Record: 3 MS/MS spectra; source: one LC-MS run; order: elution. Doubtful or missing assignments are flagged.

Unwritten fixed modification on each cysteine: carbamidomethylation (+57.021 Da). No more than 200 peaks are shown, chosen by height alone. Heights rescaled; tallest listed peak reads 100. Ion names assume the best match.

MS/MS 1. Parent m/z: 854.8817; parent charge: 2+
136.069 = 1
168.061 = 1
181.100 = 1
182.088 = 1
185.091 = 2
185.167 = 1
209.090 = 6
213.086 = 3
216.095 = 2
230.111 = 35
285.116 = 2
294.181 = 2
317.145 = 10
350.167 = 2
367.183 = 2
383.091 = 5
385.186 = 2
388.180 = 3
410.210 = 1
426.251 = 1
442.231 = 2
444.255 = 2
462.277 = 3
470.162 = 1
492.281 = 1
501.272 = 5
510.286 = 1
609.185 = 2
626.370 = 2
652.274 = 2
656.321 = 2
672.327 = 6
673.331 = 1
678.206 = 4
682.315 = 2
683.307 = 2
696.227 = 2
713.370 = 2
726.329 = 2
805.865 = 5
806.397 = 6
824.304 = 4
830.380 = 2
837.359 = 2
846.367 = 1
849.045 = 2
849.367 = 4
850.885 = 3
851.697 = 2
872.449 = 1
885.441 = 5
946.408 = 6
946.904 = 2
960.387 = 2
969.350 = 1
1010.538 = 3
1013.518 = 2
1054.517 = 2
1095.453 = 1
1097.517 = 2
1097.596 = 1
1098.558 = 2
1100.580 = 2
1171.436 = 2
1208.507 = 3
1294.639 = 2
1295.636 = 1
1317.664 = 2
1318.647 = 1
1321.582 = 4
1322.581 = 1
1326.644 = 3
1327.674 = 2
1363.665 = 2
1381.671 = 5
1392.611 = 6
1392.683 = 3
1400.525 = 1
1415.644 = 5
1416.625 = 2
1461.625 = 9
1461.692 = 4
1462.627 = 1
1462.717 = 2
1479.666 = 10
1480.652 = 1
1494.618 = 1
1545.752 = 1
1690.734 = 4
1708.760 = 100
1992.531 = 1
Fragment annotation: y2 +PN at 230.111 | y3 +S at 317.145 | y4 +A at 388.180 | y5 +L at 501.272 | y8 +PTW at 885.441 | y9 +K at 1013.518 | y10 +S at 1100.580 | y12 +PE at 1326.644 | b2 +SQ at 216.095 | b3 +S[Phospho] at 383.091 | b5 +PE at 609.185 | b6 +S at 696.227 | b7 +K at 824.304 | b10 +PTW at 1208.507 | b11 +L at 1321.582 | b12 +A at 1392.611 | b13 +S at 1479.666 | y2-17 at 213.086 | b3-98 at 285.116 | b6-18 at 678.206 | b7-98 at 726.329 | b11-18(2+) at 652.274 | b12-98 at 1294.639 | b13-98 at 1381.671 | b13-18 at 1461.625 | prec-17(2+) at 846.367 | internal-PTW at 385.186 | internal-PESK at 442.231 | b12-98 M+1 at 1295.636 | b11 M+1 at 1322.581 | b13-18 M+1 at 1462.627
Match: SQS[Phospho]PESKPTWLASPN
How sure: good
Close rivals: none close
Bonds covered: 9 of 14
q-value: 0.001
Order taken from the database: S1-Q2, P4-E5, P8-W10, P14-N15

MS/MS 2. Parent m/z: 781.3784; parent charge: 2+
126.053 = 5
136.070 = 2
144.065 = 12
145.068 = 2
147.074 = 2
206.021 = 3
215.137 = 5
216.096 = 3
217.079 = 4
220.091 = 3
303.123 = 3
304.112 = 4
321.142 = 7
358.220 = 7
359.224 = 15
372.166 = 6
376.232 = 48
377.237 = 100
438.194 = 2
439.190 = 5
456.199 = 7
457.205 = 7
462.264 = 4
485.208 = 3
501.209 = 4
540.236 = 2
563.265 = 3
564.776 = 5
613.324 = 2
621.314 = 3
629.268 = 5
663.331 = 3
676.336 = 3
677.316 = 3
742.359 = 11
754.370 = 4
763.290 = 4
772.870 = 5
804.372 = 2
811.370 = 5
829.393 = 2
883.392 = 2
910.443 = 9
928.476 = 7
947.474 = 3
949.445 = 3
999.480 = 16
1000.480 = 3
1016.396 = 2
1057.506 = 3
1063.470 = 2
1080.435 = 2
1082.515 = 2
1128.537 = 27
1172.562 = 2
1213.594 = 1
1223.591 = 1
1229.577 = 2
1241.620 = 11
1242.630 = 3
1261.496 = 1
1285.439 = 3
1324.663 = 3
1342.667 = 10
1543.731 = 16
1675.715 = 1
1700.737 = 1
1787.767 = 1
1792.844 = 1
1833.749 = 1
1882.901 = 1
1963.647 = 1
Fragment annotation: y2 +NS at 220.091 | y3 +T at 321.142 | y5 +EI at 563.265 | b3 +AYH at 372.166 | b4 +E at 501.209 | b5 +Q at 629.268 | b6 +L at 742.359 | b7 +S at 829.393 | b9 +VA at 999.480 | b10 +E at 1128.537 | b10(2+) at 564.776 | b11 +I at 1241.620 | b11(2+) at 621.314 | b12 +T at 1342.667 | y3-17 at 304.112 | y11-18 at 1172.562 | b7-18 at 811.370 | b8-18 at 910.443 | b11-18 at 1223.591 | b12-18 at 1324.663 | b12-17(2+) at 663.331 | prec-17(2+) at 772.870 | b9 M+1 at 1000.480 | b11 M+1 at 1242.630
Match: AYHEQLSVAEITNS
How sure: firm
Close rivals: none close
Bonds covered: 9 of 13
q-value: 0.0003
Order taken from the database: A1-H3, V8-A9, N13-S14

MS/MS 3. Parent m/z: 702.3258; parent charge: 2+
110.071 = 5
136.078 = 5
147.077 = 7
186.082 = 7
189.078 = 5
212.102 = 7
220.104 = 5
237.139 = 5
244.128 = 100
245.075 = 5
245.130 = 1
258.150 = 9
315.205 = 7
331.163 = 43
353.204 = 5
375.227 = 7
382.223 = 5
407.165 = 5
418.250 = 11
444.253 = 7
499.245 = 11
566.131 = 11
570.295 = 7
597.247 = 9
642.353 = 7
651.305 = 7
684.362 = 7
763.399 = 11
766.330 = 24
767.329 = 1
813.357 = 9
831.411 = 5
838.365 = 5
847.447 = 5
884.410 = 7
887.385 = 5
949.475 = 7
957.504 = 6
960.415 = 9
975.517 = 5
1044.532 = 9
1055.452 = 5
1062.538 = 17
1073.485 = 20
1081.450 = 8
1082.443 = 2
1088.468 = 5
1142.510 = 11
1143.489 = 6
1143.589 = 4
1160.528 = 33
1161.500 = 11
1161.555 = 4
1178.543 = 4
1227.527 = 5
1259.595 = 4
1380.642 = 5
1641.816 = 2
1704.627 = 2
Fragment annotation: y1 +Q at 147.077 | y2 +P at 244.128 | y3 +S at 331.163 | y4 +L at 444.253 | y7 +S[Phospho]YL at 887.385 | b8 at 960.415 | b9 +L at 1073.485 | b10 +S at 1160.528 | b5-18 at 499.245 | b9-98 at 975.517 | b10-98 at 1062.538 | b10-18 at 1142.510 | b10-17 at 1143.489 | imm. Y at 136.078 | y2 M+1 at 245.130
Match: SKSDVS[Phospho]YLLSPQ
How sure: tentative
Close rivals: S[Phospho]KSDVSYLLSPQ - speculative; SKS[Phospho]DVSYLLSPQ - speculative
Too few site-determining ions to place the modification firmly.

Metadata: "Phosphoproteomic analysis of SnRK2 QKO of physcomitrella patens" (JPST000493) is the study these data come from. The study looks for phosphoproteins that act downstream of SnRK2 protein kinases in abscisic acid (ABA) signalling in the moss Physcomitrella patens. Phosphoproteomes of a SnRK2 quadruple knockout mutant were measured by label-free LC-MS/MS, presumably alongside wild type. enzyme=trypsin. The instrument was TripleTOF 5600.